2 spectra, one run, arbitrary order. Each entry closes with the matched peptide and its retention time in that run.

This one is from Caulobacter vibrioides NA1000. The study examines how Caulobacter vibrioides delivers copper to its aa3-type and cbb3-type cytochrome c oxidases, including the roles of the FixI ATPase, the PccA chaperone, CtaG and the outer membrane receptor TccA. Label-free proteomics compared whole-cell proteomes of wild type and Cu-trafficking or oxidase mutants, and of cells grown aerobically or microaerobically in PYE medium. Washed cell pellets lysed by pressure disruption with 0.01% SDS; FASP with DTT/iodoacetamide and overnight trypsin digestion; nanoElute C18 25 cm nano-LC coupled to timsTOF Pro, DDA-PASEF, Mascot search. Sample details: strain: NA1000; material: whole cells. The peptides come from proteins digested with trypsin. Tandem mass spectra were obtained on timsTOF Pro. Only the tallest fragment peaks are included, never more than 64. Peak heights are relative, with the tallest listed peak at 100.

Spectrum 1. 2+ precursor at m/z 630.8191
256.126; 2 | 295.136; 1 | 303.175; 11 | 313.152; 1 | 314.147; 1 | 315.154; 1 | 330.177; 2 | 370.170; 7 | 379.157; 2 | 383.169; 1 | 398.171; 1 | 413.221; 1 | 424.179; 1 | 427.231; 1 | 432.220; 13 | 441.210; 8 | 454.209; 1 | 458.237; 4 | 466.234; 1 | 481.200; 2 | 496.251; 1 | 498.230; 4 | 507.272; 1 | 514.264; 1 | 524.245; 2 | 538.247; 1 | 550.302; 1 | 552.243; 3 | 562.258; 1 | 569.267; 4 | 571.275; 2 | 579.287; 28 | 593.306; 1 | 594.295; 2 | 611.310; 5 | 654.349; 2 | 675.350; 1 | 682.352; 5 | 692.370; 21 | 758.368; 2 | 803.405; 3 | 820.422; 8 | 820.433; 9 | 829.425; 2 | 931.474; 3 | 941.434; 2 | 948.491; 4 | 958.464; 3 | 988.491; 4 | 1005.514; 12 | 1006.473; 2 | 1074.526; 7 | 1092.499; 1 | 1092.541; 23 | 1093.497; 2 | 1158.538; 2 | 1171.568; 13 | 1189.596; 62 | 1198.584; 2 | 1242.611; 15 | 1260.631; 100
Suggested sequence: APSGQQLFEQR, firm
Annotation: 256.126 [b3] | 295.136 [b4-H2O] | 303.175 [y2] | 313.152 [b4] | 314.147 [int(GQQ)] | 370.170 [int(PSGQ)] | 424.179 [b5-NH3] | 427.231 [int(GQQL)] | 432.220 [y3] | 441.210 [b5] | 466.234 [y7-NH3^2] | 498.230 [int(PSGQQ)] | 552.243 [b6-NH3] | 562.258 [y4-NH3] | 569.267 [b6] | 579.287 [y4] | 675.350 [y5-NH3] | 682.352 [b7] | 692.370 [y5] | 803.405 [y6-NH3] | 820.433 [y6] | 829.425 [b8] | 931.474 [y7-NH3] | 941.434 [b9-NH3] | 948.491 [y7] | 958.464 [b9] | 988.491 [y8-NH3] | 1005.514 [y8] | 1074.526 [y9-H2O] | 1092.541 [y9] | 1171.568 [y10-H2O] | 1189.596 [y10] | 1260.631 [parent]
RT: 26.3 min

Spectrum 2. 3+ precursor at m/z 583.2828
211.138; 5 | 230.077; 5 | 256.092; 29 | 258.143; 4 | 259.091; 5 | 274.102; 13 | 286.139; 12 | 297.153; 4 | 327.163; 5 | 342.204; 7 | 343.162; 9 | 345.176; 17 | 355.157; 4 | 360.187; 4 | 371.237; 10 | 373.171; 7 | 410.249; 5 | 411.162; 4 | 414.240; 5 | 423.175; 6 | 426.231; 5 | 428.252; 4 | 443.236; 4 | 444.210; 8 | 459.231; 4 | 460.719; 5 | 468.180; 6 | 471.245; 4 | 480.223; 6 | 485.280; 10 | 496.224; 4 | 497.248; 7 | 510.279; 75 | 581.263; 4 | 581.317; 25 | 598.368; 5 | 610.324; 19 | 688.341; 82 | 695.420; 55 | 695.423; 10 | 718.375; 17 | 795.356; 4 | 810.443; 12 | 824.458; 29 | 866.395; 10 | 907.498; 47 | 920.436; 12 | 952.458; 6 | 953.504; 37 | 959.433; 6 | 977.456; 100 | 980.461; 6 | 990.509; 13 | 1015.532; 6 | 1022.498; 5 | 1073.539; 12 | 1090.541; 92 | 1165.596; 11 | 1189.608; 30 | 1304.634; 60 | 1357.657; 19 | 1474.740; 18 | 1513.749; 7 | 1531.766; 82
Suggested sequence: DTGVADVIGSDHAPHTR, firm
Annotation: 256.092 [b3-H2O] | 258.143 [int(TGV)] | 274.102 [b3] | 286.139 [int(VAD)] | 343.162 [int(GVAD)] | 345.176 [a4] | 355.157 [b4-H2O] | 373.171 [b4] | 411.162 [int(SDHA)] | 444.210 [b5] | 460.719 [y8^2] | 480.223 [y9-H2O^2] | 510.279 [y4] | 581.317 [y5] | 688.341 [y13^2] | 718.375 [y6] | 920.436 [y8] | 977.456 [y9] | 1090.541 [y10] | 1189.608 [y11] | 1304.634 [y12] | 1357.657 [y13-H2O] | 1474.740 [y14] | 1513.749 [y15-H2O] | 1531.766 [y15]
RT: 30.4 min